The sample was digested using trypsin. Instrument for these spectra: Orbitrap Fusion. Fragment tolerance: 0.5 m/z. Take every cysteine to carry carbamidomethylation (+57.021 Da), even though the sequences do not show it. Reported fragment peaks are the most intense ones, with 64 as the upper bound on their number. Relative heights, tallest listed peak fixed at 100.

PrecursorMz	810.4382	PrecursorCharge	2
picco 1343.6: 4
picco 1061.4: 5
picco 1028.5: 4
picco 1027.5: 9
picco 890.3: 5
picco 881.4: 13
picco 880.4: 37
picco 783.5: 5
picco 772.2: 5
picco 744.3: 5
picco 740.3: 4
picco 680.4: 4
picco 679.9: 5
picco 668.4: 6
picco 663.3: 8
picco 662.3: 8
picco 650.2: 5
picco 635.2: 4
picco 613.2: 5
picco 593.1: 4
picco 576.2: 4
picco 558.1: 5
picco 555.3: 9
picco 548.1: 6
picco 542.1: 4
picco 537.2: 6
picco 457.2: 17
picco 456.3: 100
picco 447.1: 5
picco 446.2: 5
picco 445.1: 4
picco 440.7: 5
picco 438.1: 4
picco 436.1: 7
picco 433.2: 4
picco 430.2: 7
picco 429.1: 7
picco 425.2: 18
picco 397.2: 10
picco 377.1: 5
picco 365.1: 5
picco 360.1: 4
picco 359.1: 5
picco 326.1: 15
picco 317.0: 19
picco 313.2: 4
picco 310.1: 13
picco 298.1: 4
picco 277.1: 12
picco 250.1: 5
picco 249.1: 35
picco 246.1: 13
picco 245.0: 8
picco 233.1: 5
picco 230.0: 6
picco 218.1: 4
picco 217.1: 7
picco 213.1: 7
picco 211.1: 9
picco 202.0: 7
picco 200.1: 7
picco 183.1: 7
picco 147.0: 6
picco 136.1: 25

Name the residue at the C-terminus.
Lysine, i.e. K.

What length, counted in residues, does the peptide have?
Its length is 14 residues.

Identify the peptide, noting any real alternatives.
YLSNDFPDLVPIVK (prob. 99%)

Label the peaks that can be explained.
147.0: y1; 246.1: y2; 249.1: a2; 277.1: b2; 359.1: y3; 440.7: y8^2; 456.3: y4; 457.2: y4 M+1; 537.2: y5-18; 555.3: y5; 576.2: b5-17; 593.1: b5; 668.4: y6; 740.3: b6; 783.5: y7; 880.4: y8; 881.4: y8 M+1; 1027.5: y9; 1028.5: y9 M+1; 1343.6: y12

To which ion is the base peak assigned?
The peak at m/z 456.3 comes from y4, that is, the last 4 residues (PIVK), charge 1+.

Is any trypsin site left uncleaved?
There are none.